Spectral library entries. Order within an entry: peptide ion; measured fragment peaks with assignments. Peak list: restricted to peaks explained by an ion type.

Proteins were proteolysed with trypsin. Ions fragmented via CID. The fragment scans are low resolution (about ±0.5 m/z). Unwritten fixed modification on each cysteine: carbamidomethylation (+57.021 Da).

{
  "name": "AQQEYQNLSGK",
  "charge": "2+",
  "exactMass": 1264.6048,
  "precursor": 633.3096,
  "moz": [183.06, 200.09, 204.15, 273.29, 291.25, 311.22, 328.21, 386.30, 404.36, 439.25, 440.23, 457.26, 458.26, 629.35, 646.44, 647.39, 730.45, 731.35, 748.43, 749.54, 792.52, 809.46, 810.43, 862.52, 920.52, 938.51, 939.52, 958.47, 959.50, 975.47, 976.46, 1044.53, 1045.47, 1048.59, 1049.52, 1050.54, 1062.51, 1063.62, 1066.54, 1067.56, 1102.62, 1177.58],
  "y": [31, 87, 58, 29, 285, 22, 83, 37, 165, 31, 48, 152, 21, 23, 286, 81, 30, 36, 92, 28, 26, 684, 192, 37, 22, 577, 187, 97, 26, 167, 83, 21, 56, 36, 166, 83, 95, 40, 1000, 340, 20, 27],
  "label": ["b2-17", "b2", "y2", "y3-18", "y3", "b3-17", "b3", "y4-18", "y4", "b4-18", "b4-17", "b4", "b4+i", "y6-17", "y6", "y6+i", "b6-18", "b6-17", "b6", "b6+i", "y7-17", "y7", "y7+i", "b7", "y8-18", "y8", "y8+i", "b8-17", "b8-17+i", "b8", "b8+i", "b9-18", "b9-17", "y9-18", "y9-17", "y9-17+i", "b9", "b9+i", "y9", "y9+i", "b10-17", "y10-17"]
}
Certainty: high

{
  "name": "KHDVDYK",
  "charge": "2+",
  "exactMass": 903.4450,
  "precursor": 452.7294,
  "moz": [129.15, 147.14, 249.29, 266.20, 292.15, 310.24, 363.20, 364.24, 524.33, 577.32, 578.25, 579.27, 595.25, 596.29, 639.32, 640.28, 776.41, 777.41],
  "y": [61, 41, 25, 38, 99, 1000, 22, 36, 38, 86, 112, 30, 909, 252, 115, 40, 479, 182],
  "label": ["y1-18", "y1", "b2-17", "b2", "y2-18", "y2", "b3-18", "b3-17", "y4", "b5-18", "b5-17", "b5-17+i", "b5", "b5+i", "y5", "y5+i", "y6", "y6+i"]
}
Certainty: high

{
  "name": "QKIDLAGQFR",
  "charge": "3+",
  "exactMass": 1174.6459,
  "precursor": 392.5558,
  "moz": [175.17, 229.22, 254.25, 322.29, 450.31, 451.33, 467.33, 485.22, 490.31, 507.30, 508.31, 524.29, 578.30, 598.39, 599.40, 669.40, 670.46],
  "y": [28, 24, 99, 36, 165, 39, 51, 38, 58, 1000, 198, 91, 153, 56, 22, 44, 24],
  "label": ["y1", "a2", "y4^2", "y2", "y3", "y3+i", "b4-18", "b4", "y4-17", "y4", "y4+i", "y9^2", "y5", "b5", "b5+i", "b6", "b6+i"]
}
Certainty: high

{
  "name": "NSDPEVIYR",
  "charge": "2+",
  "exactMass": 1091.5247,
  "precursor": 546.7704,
  "moz": [175.14, 185.05, 202.06, 299.17, 317.23, 338.26, 388.88, 550.29, 551.21, 642.31, 643.34, 679.47, 755.39, 756.51, 776.52, 777.50, 891.51, 892.52],
  "y": [26, 62, 154, 55, 107, 108, 262, 87, 21, 66, 28, 64, 85, 19, 1000, 164, 289, 45],
  "label": ["y1", "b2-17", "b2", "b3-18", "b3", "y2", "y6^2", "y4", "y4+i", "b6", "b6+i", "y5", "b7", "b7+i", "y6", "y6+i", "y7", "y7+i"]
}
Certainty: high

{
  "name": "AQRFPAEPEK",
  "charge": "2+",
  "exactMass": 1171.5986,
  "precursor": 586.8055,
  "moz": [258.19, 276.20, 355.20, 373.28, 374.34, 502.23, 503.29, 643.36, 670.41, 671.41, 672.41, 772.44, 782.50, 800.45, 801.44, 817.46, 818.46, 1026.48, 1027.54],
  "y": [41, 37, 48, 406, 81, 30, 70, 26, 86, 137, 49, 93, 26, 1000, 324, 51, 25, 173, 89],
  "label": ["y2-18", "y2", "y3-18", "y3", "y3+i", "y4", "b4", "a6", "y6", "b6", "b6+i", "a7", "b7-18", "b7", "b7+i", "y7", "y7+i", "b9", "b9+i"]
}
Certainty: high